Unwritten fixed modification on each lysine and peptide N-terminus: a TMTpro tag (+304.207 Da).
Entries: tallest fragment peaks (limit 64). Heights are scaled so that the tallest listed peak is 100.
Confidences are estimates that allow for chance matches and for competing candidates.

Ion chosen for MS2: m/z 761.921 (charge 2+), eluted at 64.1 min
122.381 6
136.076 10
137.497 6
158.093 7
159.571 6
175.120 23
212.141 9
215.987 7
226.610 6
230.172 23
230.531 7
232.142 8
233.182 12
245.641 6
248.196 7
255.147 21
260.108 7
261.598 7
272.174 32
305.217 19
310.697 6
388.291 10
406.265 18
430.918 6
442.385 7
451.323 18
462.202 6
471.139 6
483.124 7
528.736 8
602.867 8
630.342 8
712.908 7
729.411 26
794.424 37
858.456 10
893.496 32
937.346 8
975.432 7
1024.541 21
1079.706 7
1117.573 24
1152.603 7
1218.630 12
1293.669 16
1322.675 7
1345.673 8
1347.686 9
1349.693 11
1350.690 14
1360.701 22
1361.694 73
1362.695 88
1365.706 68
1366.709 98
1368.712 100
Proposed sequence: TASTEVMQVPR
Reliability: 0.99
Mods: only the fixed ones | Formula: C58[13C]7H112N16[15N]2O21S | Monoisotopic mass: 1521.8146 Da | Explained intensity: 27% | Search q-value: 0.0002 | Species: Mus musculus | Order not shown by the fragments: A2-T4
Marked peaks: 794.424 -> b5+; 893.496 -> b6+; 272.174 -> y2+; 729.411 -> y6+; 1117.573 -> y10+; 175.120 -> y1+; 1024.541 -> b7+; 255.147 -> y2-NH3+; 305.217 -> cleaved tag; 406.265 -> b1+; 858.456 -> y7+; 630.342 -> y5+; 158.093 -> y1-NH3+; 1152.603 -> b8+

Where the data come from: The specimen is from Mus musculus. Sample conditions: run type: fraction series; material: cerebellum; fraction: 54. Protein cleavage by trypsin. Spectra from Orbitrap Exploris 480, fragmentation method HCD.